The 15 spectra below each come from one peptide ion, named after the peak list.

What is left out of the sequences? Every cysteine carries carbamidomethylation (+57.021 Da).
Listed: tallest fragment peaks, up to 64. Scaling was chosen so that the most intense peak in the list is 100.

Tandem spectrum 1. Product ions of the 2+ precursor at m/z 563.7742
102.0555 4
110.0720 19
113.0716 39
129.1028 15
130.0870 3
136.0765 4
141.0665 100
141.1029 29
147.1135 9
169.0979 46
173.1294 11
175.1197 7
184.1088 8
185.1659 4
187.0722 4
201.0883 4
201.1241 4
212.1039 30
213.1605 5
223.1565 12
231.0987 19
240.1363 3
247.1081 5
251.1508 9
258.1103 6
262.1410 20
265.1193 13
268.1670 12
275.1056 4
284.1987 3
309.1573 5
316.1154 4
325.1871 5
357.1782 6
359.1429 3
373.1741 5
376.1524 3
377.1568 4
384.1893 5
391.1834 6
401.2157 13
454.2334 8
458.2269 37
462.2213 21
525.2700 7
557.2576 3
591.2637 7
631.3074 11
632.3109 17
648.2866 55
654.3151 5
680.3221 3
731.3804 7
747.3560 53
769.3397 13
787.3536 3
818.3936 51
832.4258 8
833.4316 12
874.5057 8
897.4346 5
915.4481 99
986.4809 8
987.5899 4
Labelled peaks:
| m/z | ion |
|---|---|
| 147.11 | y1 +K |
| 262.14 | y2 +D |
| 391.18 | y3 +E |
| 462.22 | y4 +A |
| 591.26 | y5 +E |
| 648.29 | y6 +G |
| 747.36 | y7 +V |
| 818.39 | y8 +A |
| 915.45 | y9 +P |
| 458.23 | y9(2+) |
| 986.48 | y10 +A |
| 141.07 | b1 +[+43.0058]-P |
| 212.10 | b2 +A |
| 309.16 | b3 +P |
| 129.10 | y1-H2O |
| 130.09 | y1-NH3 |
| 373.17 | y3-H2O |
| 897.43 | y9-H2O |
| 113.07 | a1 |
| 184.11 | a2 |
| 141.10 | int. AP-CO |
| 169.10 | int. AP |
| 187.07 | int. GE |
| 201.09 | int. EA |
| 240.14 | int. APA |
| 258.11 | int. GEA |
| 268.17 | int. PAV |
| 316.12 | int. AED |
| 325.19 | int. PAVG |
| 357.18 | int. AVGE |
| 454.23 | int. PAVGE |
| 525.27 | int. PAVGEA |
| 102.06 | imm E |
Match: [+43.0058]-PAPAVGEAEDK, 99%
Modifications: carbamylation on the N-terminus; Share of listed intensity explained: 75%; Taxon: Homo sapiens; Residues whose order the peaks leave open: none

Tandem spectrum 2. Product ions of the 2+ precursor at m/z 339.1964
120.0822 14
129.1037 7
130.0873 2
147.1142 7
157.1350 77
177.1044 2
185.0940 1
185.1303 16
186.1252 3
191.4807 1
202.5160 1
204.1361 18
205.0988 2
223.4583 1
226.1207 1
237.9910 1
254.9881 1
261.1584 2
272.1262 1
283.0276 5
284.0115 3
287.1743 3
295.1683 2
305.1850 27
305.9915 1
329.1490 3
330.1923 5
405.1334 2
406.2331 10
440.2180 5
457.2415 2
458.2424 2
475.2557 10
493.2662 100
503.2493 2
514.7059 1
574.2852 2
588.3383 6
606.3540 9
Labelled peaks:
| m/z | ion |
|---|---|
| 147.11 | y1 +K |
| 204.14 | y2 +G |
| 305.19 | y3 +T |
| 406.23 | y4 +T |
| 493.27 | y5 +S |
| 606.35 | y6 +L |
| 185.13 | b2 +AL |
| 129.10 | y1-H2O |
| 130.09 | y1-NH3 |
| 186.13 | y2-H2O |
| 287.17 | y3-H2O |
| 475.26 | y5-H2O |
| 588.34 | y6-H2O |
| 295.17 | y6-NH3(2+) |
| 157.14 | a2 |
| 330.19 | prec-H2O(2+) |
Match: ALSTTGK, 99%
Modifications: none; Share of listed intensity explained: 84%; Taxon: Homo sapiens; Residues whose order the peaks leave open: none

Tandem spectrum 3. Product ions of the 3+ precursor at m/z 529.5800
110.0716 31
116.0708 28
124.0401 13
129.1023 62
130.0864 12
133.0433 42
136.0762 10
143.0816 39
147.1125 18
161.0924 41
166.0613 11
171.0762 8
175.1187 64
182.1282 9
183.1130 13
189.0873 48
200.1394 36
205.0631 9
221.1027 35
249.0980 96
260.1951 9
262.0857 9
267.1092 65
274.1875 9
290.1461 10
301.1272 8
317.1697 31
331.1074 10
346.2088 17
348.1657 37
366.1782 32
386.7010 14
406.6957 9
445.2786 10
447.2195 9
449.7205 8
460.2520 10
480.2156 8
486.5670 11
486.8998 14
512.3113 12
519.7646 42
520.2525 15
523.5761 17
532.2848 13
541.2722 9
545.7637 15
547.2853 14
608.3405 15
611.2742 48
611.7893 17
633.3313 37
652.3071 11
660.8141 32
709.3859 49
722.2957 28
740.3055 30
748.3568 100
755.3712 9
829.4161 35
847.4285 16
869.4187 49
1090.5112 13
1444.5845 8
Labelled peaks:
| m/z | ion |
|---|---|
| 175.12 | y1 +R |
| 290.15 | y2 +D |
| 532.28 | y4 +NK |
| 633.33 | y5 +T |
| 317.17 | y5(2+) |
| 748.36 | y6 +D |
| 847.43 | y7 +V |
| 1090.51 | y9 +NE |
| 545.76 | y9(2+) |
| 611.27 | y10(2+) +M |
| 660.81 | y11(2+) +V |
| 486.57 | y12(3+) +H |
| 267.11 | b2 +EH |
| 366.18 | b3 +V |
| 740.31 | b6 +MNE |
| 829.42 | y7-H2O |
| 652.31 | y11-NH3(2+) |
| 249.10 | b2-H2O |
| 348.17 | b3-H2O |
| 722.30 | b6-H2O |
| 523.58 | prec-H2O(3+) |
| 110.07 | imm H |
| 486.90 | y12(3+) iso1 |
Match: EHVMNEVDTNKDR, 90%
Modifications: none; Share of listed intensity explained: 49%; Residues whose order the peaks leave open: N5-E6, N10-K11

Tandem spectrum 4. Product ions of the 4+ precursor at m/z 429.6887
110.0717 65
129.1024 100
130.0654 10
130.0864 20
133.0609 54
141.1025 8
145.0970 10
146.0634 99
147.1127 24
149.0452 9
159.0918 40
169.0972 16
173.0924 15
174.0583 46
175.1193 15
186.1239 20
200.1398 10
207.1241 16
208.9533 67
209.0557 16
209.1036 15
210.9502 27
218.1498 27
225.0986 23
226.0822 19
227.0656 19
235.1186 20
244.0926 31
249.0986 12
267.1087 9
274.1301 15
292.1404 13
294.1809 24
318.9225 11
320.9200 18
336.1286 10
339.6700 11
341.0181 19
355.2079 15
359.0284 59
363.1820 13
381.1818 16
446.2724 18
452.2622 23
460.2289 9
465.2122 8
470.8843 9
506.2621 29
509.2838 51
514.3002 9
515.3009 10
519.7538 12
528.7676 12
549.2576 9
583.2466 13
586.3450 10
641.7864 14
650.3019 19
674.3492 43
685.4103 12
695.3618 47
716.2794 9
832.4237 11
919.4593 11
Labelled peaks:
| m/z | ion |
|---|---|
| 147.11 | y1 +K |
| 218.15 | y2 +A |
| 355.21 | y3 +H |
| 452.26 | y4 +P |
| 509.28 | y5 +G |
| 695.36 | y6 +W |
| 832.42 | y7 +H |
| 919.46 | y8 +S |
| 460.23 | y8(2+) |
| 650.30 | y11(2+) +NEH |
| 174.06 | b1 +[+42.0106]-M |
| 129.10 | y1-H2O |
| 130.09 | y1-NH3 |
| 200.14 | y2-H2O |
| 339.67 | y6-NH3(2+) |
| 519.75 | y9-H2O(2+) |
| 641.79 | y11-NH3(2+) |
| 146.06 | a1 |
| 292.14 | int. GPH |
| 110.07 | imm H |
| 159.09 | imm W |
Match: [+42.0106]-MDQNEHSHWGPHAK, 99%
Modifications: acetylation on the N-terminus; Share of listed intensity explained: 45%; Taxon: Homo sapiens; Residues whose order the peaks leave open: D2-Q3, N4-H6

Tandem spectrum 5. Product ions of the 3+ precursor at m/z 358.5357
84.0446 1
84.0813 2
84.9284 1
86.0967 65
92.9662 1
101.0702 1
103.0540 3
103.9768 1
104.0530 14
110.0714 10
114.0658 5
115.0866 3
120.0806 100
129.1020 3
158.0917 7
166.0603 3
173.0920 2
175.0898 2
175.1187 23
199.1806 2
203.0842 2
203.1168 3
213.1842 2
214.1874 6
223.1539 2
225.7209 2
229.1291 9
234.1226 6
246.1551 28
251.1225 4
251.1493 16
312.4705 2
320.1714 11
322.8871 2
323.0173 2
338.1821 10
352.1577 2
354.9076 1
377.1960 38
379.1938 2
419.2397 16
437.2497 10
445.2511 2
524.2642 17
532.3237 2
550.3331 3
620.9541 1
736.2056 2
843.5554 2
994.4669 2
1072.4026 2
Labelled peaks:
| m/z | ion |
|---|---|
| 175.12 | y1 +R |
| 246.16 | y2 +A |
| 377.20 | y3 +M |
| 524.26 | y4 +F |
| 251.15 | b2 +LH |
| 338.18 | b3 +S |
| 437.25 | b4 +V |
| 550.33 | b5 +L |
| 158.09 | y1-NH3 |
| 229.13 | y2-NH3 |
| 320.17 | b3-H2O |
| 419.24 | b4-H2O |
| 532.32 | b5-H2O |
| 223.15 | a2 |
| 175.09 | int. MA-CO |
| 203.08 | int. MA |
| 86.10 | imm L/I |
| 104.05 | imm M |
| 110.07 | imm H |
| 120.08 | imm F |
Match: LHSVLFMAR, 99%
Modifications: none; Share of listed intensity explained: 84%; Taxon: Homo sapiens; Residues whose order the peaks leave open: L1-H2

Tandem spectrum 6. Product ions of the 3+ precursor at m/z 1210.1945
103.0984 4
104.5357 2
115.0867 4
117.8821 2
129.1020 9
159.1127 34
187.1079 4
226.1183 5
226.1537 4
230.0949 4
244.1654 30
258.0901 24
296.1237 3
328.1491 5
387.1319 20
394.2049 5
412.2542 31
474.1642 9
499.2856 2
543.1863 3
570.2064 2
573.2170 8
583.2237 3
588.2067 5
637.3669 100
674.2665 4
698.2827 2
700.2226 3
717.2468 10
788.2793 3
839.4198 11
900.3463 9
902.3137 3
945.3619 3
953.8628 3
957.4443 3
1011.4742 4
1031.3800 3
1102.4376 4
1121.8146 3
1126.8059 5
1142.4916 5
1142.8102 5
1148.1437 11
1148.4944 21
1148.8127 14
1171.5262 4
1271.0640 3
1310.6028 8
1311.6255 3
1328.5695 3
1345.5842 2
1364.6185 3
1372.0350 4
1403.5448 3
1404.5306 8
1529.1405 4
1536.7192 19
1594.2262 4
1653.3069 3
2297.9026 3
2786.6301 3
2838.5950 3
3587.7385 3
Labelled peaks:
| m/z | ion |
|---|---|
| 244.17 | y2 +PK |
| 412.25 | y4 +PA |
| 637.37 | y6 +PQ |
| 839.42 | y8 +SD |
| 1011.47 | y10 +GD |
| 1536.72 | y15 |
| 1271.06 | y24(2+) |
| 187.11 | b2 +SV |
| 129.10 | y1-H2O |
| 226.15 | y2-H2O |
| 159.11 | a2 |
| 226.12 | int. PQ |
| 230.09 | int. PC-CO |
| 258.09 | int. PC |
| 328.15 | int. PET |
| 387.13 | int. PCE |
| 394.20 | int. PQPA |
| 474.16 | int. PCES |
| 573.22 | int. PTGDSD |
| 588.21 | int. PCESN |
| 717.25 | int. PCESNE |
Match: SVPCESNEANEANEANKTM[+15.9949]PETPTGDSDPQPAPK, 90%
Modifications: oxidation on M19; Share of listed intensity explained: 65%; Taxon: Homo sapiens; Residues whose order the peaks leave open: S1-V2, P3-N10, E11-M19, P20-T24, G25-D26, S27-D28, P29-Q30, P31-A32, P33-K34

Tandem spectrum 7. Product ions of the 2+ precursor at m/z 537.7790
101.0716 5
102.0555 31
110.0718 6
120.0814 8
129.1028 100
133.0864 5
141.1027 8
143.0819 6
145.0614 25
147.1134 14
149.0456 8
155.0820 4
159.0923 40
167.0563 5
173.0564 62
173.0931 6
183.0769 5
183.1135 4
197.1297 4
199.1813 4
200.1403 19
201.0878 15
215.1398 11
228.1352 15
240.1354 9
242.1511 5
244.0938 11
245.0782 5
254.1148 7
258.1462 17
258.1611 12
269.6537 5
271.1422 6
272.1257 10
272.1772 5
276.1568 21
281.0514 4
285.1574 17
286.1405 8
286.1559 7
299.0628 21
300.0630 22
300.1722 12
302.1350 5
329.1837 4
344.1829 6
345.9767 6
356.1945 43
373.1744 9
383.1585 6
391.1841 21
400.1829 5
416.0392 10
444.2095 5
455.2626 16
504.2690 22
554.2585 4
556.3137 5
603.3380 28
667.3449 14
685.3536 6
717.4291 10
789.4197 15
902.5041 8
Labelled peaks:
| m/z | ion |
|---|---|
| 147.11 | y1 +K |
| 276.16 | y2 +E |
| 391.18 | y3 +D |
| 504.27 | y4 +I |
| 603.34 | y5 +V |
| 789.42 | y6 +W |
| 902.50 | y7 +L |
| 173.06 | b1 +[+43.0058]-E |
| 286.14 | b2 +L |
| 129.10 | y1-H2O |
| 373.17 | y3-H2O |
| 145.06 | a1 |
| 258.15 | a2 |
| 102.06 | imm E |
| 159.09 | imm W |
Match: [+43.0058]-ELWVIDEK, 99%
Modifications: carbamylation on the N-terminus; Share of listed intensity explained: 49%; Taxon: Homo sapiens; Residues whose order the peaks leave open: none

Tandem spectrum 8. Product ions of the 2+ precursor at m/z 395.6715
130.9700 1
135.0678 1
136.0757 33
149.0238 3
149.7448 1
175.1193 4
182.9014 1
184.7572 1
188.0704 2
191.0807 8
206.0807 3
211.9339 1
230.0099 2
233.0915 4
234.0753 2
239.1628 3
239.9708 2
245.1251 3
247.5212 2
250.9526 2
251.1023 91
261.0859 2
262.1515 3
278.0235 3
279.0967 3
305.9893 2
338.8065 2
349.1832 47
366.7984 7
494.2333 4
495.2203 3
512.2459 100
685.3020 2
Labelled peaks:
| m/z | ion |
|---|---|
| 175.12 | y1 +R |
| 262.15 | y2 +S |
| 349.18 | y3 +S |
| 512.25 | y4 +Y |
| 279.10 | b2 +DY |
| 245.13 | y2-NH3 |
| 494.23 | y4-H2O |
| 495.22 | y4-NH3 |
| 261.09 | b2-H2O |
| 251.10 | a2 |
| 136.08 | imm Y |
Match: DYYSSR, 90%
Modifications: none; Share of listed intensity explained: 84%; Residues whose order the peaks leave open: D1-Y2

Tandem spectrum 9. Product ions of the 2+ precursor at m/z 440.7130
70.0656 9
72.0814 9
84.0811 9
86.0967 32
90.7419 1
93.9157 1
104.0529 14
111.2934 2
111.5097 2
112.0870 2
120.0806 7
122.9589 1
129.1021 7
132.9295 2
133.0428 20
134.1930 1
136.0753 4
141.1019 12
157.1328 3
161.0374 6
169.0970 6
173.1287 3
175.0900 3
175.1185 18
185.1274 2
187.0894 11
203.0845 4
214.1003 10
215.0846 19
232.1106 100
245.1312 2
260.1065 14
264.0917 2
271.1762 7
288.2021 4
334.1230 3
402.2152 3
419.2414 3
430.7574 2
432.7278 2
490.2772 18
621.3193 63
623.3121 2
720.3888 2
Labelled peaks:
| m/z | ion |
|---|---|
| 175.12 | y1 +R |
| 288.20 | y2 +L |
| 419.24 | y3 +M |
| 490.28 | y4 +A |
| 621.32 | y5 +M |
| 720.39 | y6 +V |
| 260.11 | b2 +CV |
| 271.18 | y2-NH3 |
| 402.22 | y3-NH3 |
| 133.04 | a1 |
| 232.11 | a2 |
| 175.09 | int. MA-CO |
| 203.08 | int. MA |
| 245.13 | int. ML |
| 334.12 | int. MAM |
| 72.08 | imm V |
| 86.10 | imm L/I |
| 104.05 | imm M |
| 112.09 | imm R-NH3 |
Match: CVMAMLR, 99%
Modifications: only the fixed ones; Share of listed intensity explained: 72%; Taxon: Homo sapiens; Residues whose order the peaks leave open: none

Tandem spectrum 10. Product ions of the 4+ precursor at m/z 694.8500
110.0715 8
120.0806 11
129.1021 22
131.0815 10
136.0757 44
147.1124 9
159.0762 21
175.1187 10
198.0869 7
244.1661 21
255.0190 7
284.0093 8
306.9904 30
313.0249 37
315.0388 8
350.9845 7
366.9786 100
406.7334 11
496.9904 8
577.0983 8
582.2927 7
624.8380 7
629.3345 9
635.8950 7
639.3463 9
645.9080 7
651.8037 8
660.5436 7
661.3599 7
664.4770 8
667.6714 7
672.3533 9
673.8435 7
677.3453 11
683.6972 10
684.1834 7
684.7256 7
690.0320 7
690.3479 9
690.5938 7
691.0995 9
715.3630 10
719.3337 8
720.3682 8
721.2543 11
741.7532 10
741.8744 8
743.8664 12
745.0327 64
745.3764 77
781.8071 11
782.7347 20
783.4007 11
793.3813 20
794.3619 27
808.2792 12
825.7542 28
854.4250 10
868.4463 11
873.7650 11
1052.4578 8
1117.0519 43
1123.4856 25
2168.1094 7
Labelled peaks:
| m/z | ion |
|---|---|
| 147.11 | y1 +K |
| 582.29 | y5 |
| 794.36 | y7 +PD |
| 1052.46 | y9 +EE |
| 1123.49 | y10 +A |
| 1117.05 | y20(2+) |
| 745.03 | y20(3+) |
| 782.73 | y21(3+) +L |
| 854.43 | y24(3+) +SGA |
| 159.08 | b2 +GT |
| 129.10 | y1-H2O |
| 673.84 | y12-H2O(2+) |
| 198.09 | b3-H2O |
| 131.08 | a2 |
| 690.35 | prec-H2O(4+) |
| 690.59 | prec-NH3(4+) |
| 120.08 | imm F |
Match: GTGSGALPSGQKLEELKAEEPDNFSSK, 90%
Modifications: none; Share of listed intensity explained: 31%; Taxon: Homo sapiens; Residues whose order the peaks leave open: G1-T2, S4-A6, P8-K17, P21-D22, N23-S26

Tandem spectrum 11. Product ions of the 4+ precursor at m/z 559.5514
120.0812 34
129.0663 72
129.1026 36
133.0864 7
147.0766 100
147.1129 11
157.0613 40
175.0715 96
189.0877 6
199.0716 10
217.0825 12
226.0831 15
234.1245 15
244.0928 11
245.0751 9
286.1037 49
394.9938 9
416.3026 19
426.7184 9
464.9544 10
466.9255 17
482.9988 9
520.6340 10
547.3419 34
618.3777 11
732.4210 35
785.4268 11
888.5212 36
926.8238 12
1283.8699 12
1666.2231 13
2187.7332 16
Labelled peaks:
| m/z | ion |
|---|---|
| 147.11 | y1 +K |
| 416.30 | y3 +LR |
| 547.34 | y4 +M |
| 618.38 | y5 +A |
| 732.42 | y6 +N |
| 888.52 | y8 +GV |
| 175.07 | b2 +SS |
| 129.10 | y1-H2O |
| 157.06 | b2-H2O |
| 286.10 | b3-H2O |
| 147.08 | a2 |
| 189.09 | int. SE-CO |
| 199.07 | int. SE-H2O |
| 217.08 | int. SE |
| 226.08 | int. EN-H2O |
| 244.09 | int. EN |
| 120.08 | imm F |
Match: SSENFDELLKALGVNAMLRK, 90%
Modifications: none; Share of listed intensity explained: 71%; Taxon: Homo sapiens; Residues whose order the peaks leave open: E3-L12, G13-V14, L18-R19

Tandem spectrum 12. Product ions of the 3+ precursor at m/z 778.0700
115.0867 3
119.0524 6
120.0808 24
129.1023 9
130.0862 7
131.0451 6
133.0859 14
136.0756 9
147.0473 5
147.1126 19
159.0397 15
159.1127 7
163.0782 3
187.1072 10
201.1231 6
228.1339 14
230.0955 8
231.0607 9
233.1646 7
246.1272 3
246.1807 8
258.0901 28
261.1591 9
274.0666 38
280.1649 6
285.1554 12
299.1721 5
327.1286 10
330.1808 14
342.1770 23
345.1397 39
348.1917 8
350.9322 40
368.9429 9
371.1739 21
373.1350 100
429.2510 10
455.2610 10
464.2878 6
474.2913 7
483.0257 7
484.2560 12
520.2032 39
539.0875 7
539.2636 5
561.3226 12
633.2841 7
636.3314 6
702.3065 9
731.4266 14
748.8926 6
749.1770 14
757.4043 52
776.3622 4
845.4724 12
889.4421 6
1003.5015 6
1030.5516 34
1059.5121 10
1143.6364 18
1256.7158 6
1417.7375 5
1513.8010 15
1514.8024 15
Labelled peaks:
| m/z | ion |
|---|---|
| 147.11 | y1 +K |
| 246.18 | y2 +V |
| 474.29 | y4 +DL |
| 561.32 | y5 +S |
| 731.43 | y7 +GI |
| 845.47 | y8 +N |
| 1030.55 | y10 +GQ |
| 1143.64 | y11 +L |
| 1256.72 | y12 +I |
| 1513.80 | y14 +PC |
| 757.40 | y14(2+) |
| 159.04 | b1 +[+43.0058]-D |
| 274.07 | b2 +D |
| 373.14 | b3 +V |
| 520.20 | b4 +F |
| 633.28 | b5 +L |
| 129.10 | y1-H2O |
| 130.09 | y1-NH3 |
| 748.89 | y14-NH3(2+) |
| 702.31 | b6-H2O |
| 131.05 | a1 |
| 345.14 | a3 |
| 159.11 | int. SV-CO |
| 187.11 | int. SV |
| 201.12 | int. LS |
| 230.10 | int. PC-CO |
| 233.16 | int. FL-CO |
| 258.09 | int. PC |
| 261.16 | int. FL |
| 285.16 | int. NGI |
| 299.17 | int. LGQ |
| 330.18 | int. FLS-H2O |
| 348.19 | int. FLS |
| 371.17 | int. PCI |
| 484.26 | int. PCIL |
| 120.08 | imm F |
| 1514.80 | y14 iso1 |
Match: [+43.0058]-DDVFLSVPCILGQNGISDLVK, 99%
Modifications: carbamylation on the N-terminus; Share of listed intensity explained: 72%; Taxon: Homo sapiens; Residues whose order the peaks leave open: S6-V7, P8-C9, G12-Q13, G15-I16, D18-L19

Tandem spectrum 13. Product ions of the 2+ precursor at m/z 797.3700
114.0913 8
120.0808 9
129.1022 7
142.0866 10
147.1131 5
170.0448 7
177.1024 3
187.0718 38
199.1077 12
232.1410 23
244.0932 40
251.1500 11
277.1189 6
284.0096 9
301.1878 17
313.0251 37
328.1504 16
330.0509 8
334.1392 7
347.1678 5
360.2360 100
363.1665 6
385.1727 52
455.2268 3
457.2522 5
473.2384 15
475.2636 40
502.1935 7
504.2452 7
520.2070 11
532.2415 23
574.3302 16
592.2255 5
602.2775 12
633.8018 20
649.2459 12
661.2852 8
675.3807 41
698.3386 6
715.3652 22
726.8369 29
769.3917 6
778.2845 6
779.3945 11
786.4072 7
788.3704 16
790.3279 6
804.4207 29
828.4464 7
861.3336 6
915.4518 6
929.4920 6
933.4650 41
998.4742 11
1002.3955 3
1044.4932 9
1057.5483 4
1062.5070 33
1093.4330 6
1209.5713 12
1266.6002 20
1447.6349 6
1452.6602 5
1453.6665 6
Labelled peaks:
| m/z | ion |
|---|---|
| 147.11 | y1 +K |
| 360.24 | y3 +GR |
| 475.26 | y4 +D |
| 574.33 | y5 +V |
| 675.38 | y6 +T |
| 804.42 | y7 +E |
| 933.47 | y8 +E |
| 1062.51 | y9 +E |
| 1209.57 | y10 +F |
| 1266.60 | y11 +G |
| 633.80 | y11(2+) |
| 1452.66 | y13 +GE |
| 726.84 | y13(2+) |
| 142.09 | b1 +[+42.0106]-V |
| 199.11 | b2 +G |
| 328.15 | b3 +E |
| 385.17 | b4 +G |
| 532.24 | b5 +F |
| 661.29 | b6 +E |
| 790.33 | b7 +E |
| 1447.63 | b13 |
| 129.10 | y1-H2O |
| 457.25 | y4-H2O |
| 786.41 | y7-H2O |
| 915.45 | y8-H2O |
| 1044.49 | y9-H2O |
| 114.09 | a1 |
| 504.25 | a5 |
| 788.37 | prec-H2O(2+) |
| 187.07 | int. GE |
| 244.09 | int. GEG |
| 277.12 | int. FE |
| 334.14 | int. EGF |
| 120.08 | imm F |
| 1453.67 | y13 iso1 |
Match: [+42.0106]-VGEGFEEETVDGRK, 90%
Modifications: acetylation on the N-terminus; Share of listed intensity explained: 71%; Taxon: Homo sapiens; Residues whose order the peaks leave open: G12-R13

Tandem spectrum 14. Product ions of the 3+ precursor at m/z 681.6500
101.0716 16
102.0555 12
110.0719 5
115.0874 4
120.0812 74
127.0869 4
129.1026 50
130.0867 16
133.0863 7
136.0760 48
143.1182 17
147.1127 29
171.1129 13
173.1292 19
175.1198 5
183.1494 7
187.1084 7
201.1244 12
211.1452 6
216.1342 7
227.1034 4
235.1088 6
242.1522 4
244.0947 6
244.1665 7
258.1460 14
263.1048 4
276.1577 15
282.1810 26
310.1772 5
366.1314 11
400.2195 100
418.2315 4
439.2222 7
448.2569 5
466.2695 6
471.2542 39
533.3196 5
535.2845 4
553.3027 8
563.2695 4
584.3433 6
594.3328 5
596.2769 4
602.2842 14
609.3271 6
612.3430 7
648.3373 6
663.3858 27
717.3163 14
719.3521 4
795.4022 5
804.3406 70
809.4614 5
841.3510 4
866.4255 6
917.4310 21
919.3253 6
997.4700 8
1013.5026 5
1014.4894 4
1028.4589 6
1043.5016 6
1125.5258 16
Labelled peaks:
| m/z | ion |
|---|---|
| 147.11 | y1 +K |
| 276.16 | y2 +E |
| 439.22 | y3 +Y |
| 602.28 | y4 +Y |
| 717.32 | y5 +D |
| 804.34 | y6 +S |
| 917.43 | y7 +L |
| 533.32 | b4 |
| 648.34 | b5 +D |
| 795.40 | b6 +F |
| 997.47 | b8 +SD |
| 1125.53 | b9 +Q |
| 563.27 | b9(2+) |
| 129.10 | y1-H2O |
| 130.09 | y1-NH3 |
| 258.15 | y2-H2O |
| 1028.46 | y8-NH3 |
| 173.13 | int. LS-CO |
| 201.12 | int. LS |
| 235.11 | int. FS |
| 242.15 | int. LQ |
| 244.09 | int. QD |
| 263.10 | int. DF |
| 366.13 | int. SDY |
| 101.07 | imm Q |
| 102.06 | imm E |
| 120.08 | imm F |
| 136.08 | imm Y |
Match: YKLQDFSDQLSDYYEK as its M+1 isotope, 90%
Modifications: none; Share of listed intensity explained: 57%; Taxon: Homo sapiens; Residues whose order the peaks leave open: Y1-Q4, S7-D8

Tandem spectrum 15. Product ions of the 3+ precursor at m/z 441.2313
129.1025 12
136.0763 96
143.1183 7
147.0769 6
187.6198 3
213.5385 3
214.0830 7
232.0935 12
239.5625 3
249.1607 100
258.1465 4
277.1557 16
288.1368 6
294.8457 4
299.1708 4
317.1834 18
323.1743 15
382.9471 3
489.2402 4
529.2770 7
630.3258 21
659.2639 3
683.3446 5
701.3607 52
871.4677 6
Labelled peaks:
| m/z | ion |
|---|---|
| 529.28 | y5 |
| 630.33 | y6 +T |
| 701.36 | y7 +A |
| 871.47 | y9 +GI |
| 277.16 | b2 +YL |
| 129.10 | y1-H2O |
| 683.34 | y7-H2O |
| 249.16 | a2 |
| 214.08 | int. SSG-H2O |
| 232.09 | int. SSG |
| 258.15 | int. SGI |
| 136.08 | imm Y |
Match: YLSSGIATSHSAK, 90%
Modifications: none; Share of listed intensity explained: 81%; Taxon: Homo sapiens; Residues whose order the peaks leave open: Y1-L2, G5-I6, S9-K13

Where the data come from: Organism: Homo sapiens. Enzyme used for proteolysis: trypsin. The peptide ions were fragmented by HCD.